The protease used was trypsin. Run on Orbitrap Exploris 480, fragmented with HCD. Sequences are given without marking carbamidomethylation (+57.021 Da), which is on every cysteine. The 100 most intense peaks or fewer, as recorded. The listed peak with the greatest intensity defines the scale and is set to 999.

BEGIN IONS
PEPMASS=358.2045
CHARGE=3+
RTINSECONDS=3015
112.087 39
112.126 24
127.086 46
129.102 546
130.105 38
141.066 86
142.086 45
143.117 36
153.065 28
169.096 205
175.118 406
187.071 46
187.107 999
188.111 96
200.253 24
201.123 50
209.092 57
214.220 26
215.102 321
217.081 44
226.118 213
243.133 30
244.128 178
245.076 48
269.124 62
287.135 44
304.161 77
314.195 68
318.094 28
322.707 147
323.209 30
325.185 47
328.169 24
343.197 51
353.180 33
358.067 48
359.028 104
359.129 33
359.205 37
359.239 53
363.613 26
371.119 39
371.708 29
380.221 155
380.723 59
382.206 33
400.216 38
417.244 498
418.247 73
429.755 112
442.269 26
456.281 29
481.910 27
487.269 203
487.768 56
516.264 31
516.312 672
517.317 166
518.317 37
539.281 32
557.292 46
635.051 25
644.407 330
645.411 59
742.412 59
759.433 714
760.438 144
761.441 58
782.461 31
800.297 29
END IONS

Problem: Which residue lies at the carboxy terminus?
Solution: That is arginine (R).

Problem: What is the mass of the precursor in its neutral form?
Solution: The value is 1071.592 Da, the product of (m/z − 1.00728) and 3.

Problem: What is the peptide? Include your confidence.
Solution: VN(+0.98)VDKVLER 0.99

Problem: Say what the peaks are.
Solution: 112.087 is imm R-NH3, 175.118 is y1, 187.107 is a2, 188.111 is a2 iso1, 215.102 is b2, 243.133 is internal-LE, 244.128 is internal-DK, 287.135 is y2-NH3, 304.161 is y2, 314.195 is y5-NH3++, 322.707 is y5++, 323.209 is y5++ iso1, 343.197 is internal-VDK, 371.708 is y6-NH3++, 380.221 is y6++, 380.723 is y6++ iso1, 400.216 is y3-NH3, 417.244 is y3, 418.247 is y3 iso1, 429.755 is y7++, 456.281 is internal-DKVL, 487.269 is y8++, 487.768 is y8++ iso1, 516.312 is y4, 517.317 is y4 iso1, 518.317 is y4 iso2, 539.281 is b5-H2O, 557.292 is b5, 644.407 is y5, 645.411 is y5 iso1, 742.412 is y6-NH3, 759.433 is y6, 760.438 is y6 iso1, 761.441 is y6 iso2

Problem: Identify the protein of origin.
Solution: Vesicle-associated membrane protein 1 (VAMP1, P23763, Homo sapiens), residues 50 to 58 (shared; other genes: 3).

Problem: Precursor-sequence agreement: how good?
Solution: The calculated m/z is 358.2048, so the error is -0.7 ppm.

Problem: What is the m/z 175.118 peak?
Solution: At m/z 175.118: y1, corresponding to the last residue (R), charge 1+.